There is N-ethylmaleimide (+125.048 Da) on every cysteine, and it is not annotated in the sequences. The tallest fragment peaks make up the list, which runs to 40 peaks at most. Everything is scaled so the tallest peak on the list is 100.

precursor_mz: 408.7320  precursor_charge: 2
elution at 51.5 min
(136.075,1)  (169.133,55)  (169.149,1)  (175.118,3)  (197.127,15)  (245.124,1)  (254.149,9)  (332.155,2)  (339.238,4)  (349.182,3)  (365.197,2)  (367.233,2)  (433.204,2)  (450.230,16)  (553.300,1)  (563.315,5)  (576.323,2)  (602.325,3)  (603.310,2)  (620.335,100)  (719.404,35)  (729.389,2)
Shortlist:
* PVGITSSR | 0.99
Modified residues: none; Elemental formula: C34H61N11O12; Calculated monoisotopic mass: 815.4501 Da; Mass error: -0.8 ppm; Intensity explained: 96%; Bonds covered: 6 of 7; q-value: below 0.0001; Measured neutral mass: 815.449 Da; Cleavage: one end was not made by the enzyme
Assigned peaks:
(136.075,1)[unassigned]  (169.133,55)[a2]  (169.149,1)[unassigned]  (175.118,3)[y1]  (197.127,15)[b2]  (245.124,1)[y2-NH3]  (254.149,9)[b3]  (332.155,2)[y3-NH3]  (339.238,4)[a4]  (349.182,3)[y3]  (365.197,2)[unassigned]  (367.233,2)[b4]  (433.204,2)[y4-NH3]  (450.230,16)[y4]  (553.300,1)[unassigned]  (563.315,5)[y5]  (576.323,2)[unassigned]  (602.325,3)[y6-H2O]  (603.310,2)[y6-NH3]  (620.335,100)[y6]  (719.404,35)[y7]  (729.389,2)[unassigned]

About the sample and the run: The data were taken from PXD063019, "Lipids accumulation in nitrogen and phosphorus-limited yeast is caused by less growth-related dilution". Species listed for the study: Yarrowia lipolytica and Rhodotorula toruloides. Conditions of this sample: strain: IFO0880; material: cells; method: label-free data-dependent acquisition, Orbitrap Fusion Lumos. The protease used was trypsin. Fragmented using HCD.